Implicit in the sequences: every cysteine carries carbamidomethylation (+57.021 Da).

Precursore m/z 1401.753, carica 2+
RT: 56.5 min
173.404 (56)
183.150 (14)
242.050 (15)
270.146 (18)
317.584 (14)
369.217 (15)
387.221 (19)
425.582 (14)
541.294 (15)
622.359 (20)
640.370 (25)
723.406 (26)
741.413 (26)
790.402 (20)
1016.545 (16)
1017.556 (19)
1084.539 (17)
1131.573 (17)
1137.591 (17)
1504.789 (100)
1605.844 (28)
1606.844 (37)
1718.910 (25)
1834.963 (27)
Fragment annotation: {"790.40": "y7", "1016.55": "y9 +LI", "1131.57": "y10 +D", "1504.79": "y13 +PYL", "1605.84": "y14 +T", "1718.91": "y15 +L", "387.22": "b4", "270.15": "b3-H2O", "369.22": "b4-H2O", "640.37": "b7-H2O", "741.41": "b8-H2O", "1017.56": "y9 isotope", "1606.84": "y14 isotope"}
Putative peptide: SVTVASLTPLDLTPYLDLIEAETNVK
Est. probability: 90%
Modifications: none | Calculated monoisotopic mass: 2801.4950 Da | Cleavages seen: 7 of 25 | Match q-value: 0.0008 | From protein: Isoleucine--tRNA ligase (ileS, A0A0D8FWJ5) | Position in protein: 859-884 | Species: Ferrimicrobium acidiphilum | Neutral mass: 2801.491 Da | Residues whose order the peaks leave open: S1-V4, A5-D11, P14-L16, E20-K26

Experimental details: The sample was sourced from Ferrimicrobium acidiphilum DSM 19497. Conditions of this sample: strain: DSM 19497; material: cells. Digested with trypsin. Acquisition details: instrument Orbitrap Fusion, fragmentation HCD.